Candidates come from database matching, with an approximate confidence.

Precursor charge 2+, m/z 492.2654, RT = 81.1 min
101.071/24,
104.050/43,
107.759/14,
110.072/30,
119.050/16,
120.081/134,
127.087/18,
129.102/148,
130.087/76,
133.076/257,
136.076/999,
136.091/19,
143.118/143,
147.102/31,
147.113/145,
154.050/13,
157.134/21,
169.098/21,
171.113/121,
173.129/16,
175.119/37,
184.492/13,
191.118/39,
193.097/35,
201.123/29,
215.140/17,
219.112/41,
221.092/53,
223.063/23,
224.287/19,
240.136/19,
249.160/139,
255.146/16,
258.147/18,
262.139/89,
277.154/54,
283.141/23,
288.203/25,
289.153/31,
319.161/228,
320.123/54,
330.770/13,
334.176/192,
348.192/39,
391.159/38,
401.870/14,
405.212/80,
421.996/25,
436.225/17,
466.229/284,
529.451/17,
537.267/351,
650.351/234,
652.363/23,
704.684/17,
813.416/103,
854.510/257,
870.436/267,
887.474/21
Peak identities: 147.113 is y1, 262.139 is y2, 319.161 is y3, 466.229 is y4, 537.267 is y5, 650.351 is y6, 813.416 is y7, 870.436 is y8, 171.113 is b2, 334.176 is b3, 129.102 is y1-H2O, 130.087 is y1-NH3, 143.118 is a2, 191.118 is int. AF-CO, 193.097 is int. GY-CO, 219.112 is int. AF, 221.092 is int. GY, 249.160 is int. YL-CO, 277.154 is int. YL, 320.123 is int. FGD, 348.192 is int. YLA, 391.159 is int. AFGD, 405.212 is int. GYLA, 120.081 is F immonium, 136.076 is Y immonium
Proposed peptides:
  LGYLAFGDK: confident
Modifications: none
Elemental formula: C47H70N10O13
Precursor mass error: +3.9 ppm
Share of listed intensity explained: 77%
Bond coverage: 8 of 8
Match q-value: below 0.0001
From protein: Cilia- and flagella-associated protein 206 (CHLRE_04g230340v5, A0A2K3DUY6)
Position in protein: 511-519
Protein's organism: Chlamydomonas reinhardtii
Order taken from the database: none

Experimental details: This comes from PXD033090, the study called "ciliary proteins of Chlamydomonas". The sample material stems from Chlamydomonas reinhardtii. Sample conditions: strain: 21gr (CC-1690, mt+); genotype: wild type; material: cilia. Protease: trypsin. Fragment spectra were generated by HCD and measured on Q Exactive HF.